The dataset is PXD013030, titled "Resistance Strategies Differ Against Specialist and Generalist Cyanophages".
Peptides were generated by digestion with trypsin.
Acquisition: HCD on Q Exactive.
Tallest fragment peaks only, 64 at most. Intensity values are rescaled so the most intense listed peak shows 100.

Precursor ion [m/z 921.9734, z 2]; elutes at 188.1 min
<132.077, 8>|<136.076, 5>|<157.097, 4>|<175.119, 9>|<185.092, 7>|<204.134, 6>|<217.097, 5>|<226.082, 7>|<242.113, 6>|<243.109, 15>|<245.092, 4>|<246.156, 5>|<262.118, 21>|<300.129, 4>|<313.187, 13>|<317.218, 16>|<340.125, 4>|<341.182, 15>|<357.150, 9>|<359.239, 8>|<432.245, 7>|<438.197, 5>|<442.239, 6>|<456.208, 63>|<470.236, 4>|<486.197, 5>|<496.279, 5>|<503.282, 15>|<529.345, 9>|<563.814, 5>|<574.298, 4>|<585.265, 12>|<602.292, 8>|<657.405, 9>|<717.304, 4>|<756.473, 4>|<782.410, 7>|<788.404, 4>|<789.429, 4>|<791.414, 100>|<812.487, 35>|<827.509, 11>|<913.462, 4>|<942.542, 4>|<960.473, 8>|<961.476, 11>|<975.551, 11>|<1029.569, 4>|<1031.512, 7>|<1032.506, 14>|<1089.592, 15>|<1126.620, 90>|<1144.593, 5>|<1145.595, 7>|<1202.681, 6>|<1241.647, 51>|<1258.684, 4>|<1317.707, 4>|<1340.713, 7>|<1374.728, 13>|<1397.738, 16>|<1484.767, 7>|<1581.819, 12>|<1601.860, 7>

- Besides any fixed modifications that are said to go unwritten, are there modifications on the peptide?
  The answer is no.

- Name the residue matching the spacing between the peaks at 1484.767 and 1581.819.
  Between the peaks lies a gap of 97.052, matching proline (P), for which the residue mass is 97.053.

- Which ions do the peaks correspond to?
  157.097 int. GV, 175.119 y1, 185.092 int. PS, 242.113 int. PSG, 245.092 b2-NH3, 246.156 y2, 262.118 b2, 341.182 int. PSGV, 359.239 y3, 456.208 int. PSGVD, 486.197 b5-NH3, 529.345 y5, 563.814 y11^2, 574.298 a6, 585.265 b6-NH3, 602.292 b6, 657.405 y6, 756.473 y7, 782.410 y16-H2O^2, 791.414 y16^2, 827.509 y8, 913.462 p-NH3^2, 942.542 y9, 1029.569 y10, 1126.620 y11, 1241.647 y12, 1340.713 y13, 1397.738 y14, 1484.767 y15, 1581.819 y16

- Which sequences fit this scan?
  FNPSGVDPSDAVQGLLAR 0.99

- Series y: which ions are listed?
  y1, y2, y3, y5, y6, y7, y8, y9, y10, y11, y12, y13, y14, y15 and y16.

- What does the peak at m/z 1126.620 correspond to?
  Identity of m/z 1126.620: y11 - the last 11 residues (PSDAVQGLLAR), charge 1+.

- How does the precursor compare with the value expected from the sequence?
  The calculated value is m/z 921.9709, and the resulting error is +2.8 ppm.

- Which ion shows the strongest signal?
  The signal at m/z 791.414 corresponds to y16^2, namely the last 16 residues (PSGVDPSDAVQGLLAR), charge 2+.